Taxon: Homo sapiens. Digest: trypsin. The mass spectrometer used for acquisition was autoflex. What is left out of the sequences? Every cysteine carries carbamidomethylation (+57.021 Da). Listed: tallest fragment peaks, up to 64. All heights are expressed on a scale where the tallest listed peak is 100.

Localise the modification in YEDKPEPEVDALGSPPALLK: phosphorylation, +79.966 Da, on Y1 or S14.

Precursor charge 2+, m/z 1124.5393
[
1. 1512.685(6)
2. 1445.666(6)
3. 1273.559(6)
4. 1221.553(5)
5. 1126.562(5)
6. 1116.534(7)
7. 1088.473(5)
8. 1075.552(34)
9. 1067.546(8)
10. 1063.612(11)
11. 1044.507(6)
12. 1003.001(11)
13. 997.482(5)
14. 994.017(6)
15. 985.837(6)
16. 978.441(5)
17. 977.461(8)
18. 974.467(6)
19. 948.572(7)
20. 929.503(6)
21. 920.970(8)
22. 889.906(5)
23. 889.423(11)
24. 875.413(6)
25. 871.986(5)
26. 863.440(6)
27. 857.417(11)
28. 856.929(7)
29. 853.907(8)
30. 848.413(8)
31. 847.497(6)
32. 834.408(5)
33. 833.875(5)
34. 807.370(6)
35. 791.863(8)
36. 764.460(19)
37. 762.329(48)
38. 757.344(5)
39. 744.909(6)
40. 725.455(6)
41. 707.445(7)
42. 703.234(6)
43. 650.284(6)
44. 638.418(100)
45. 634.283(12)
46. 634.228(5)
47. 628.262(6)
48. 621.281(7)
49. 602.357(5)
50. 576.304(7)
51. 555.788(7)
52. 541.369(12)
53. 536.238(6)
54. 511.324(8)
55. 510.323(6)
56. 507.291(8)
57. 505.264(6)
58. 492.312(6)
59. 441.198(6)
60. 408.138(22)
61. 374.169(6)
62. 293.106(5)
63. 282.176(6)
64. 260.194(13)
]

The site is S14, and the peptide is written YEDKPEPEVDALGS[Phospho]PPALLK. Ion(s) b3 at 408.138, y16²⁺ at 856.929 and y17²⁺ at 920.970: match for S14, no match for Y1.

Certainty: 99%
Assigned peaks:
y6 638.418
b6 762.329
prec-H3PO4²⁺ 1075.552
b3 408.138
y8-H3PO4 764.460
y2 260.194
y5 541.369
b17-H3PO4²⁺ 889.423
y11-H3PO4 1063.612
b16-H3PO4²⁺ 853.907
y17²⁺ 920.970
y16-NH3²⁺ 848.413
y10-H3PO4 948.572
y7-H3PO4 707.445
y16²⁺ 856.929
b4 536.238
b14-H3PO4 1512.685
b11 1273.559
y19-H3PO4²⁺ 994.017
internal PEVD 441.198
y18-H3PO4²⁺ 929.503
y17-H3PO4²⁺ 871.986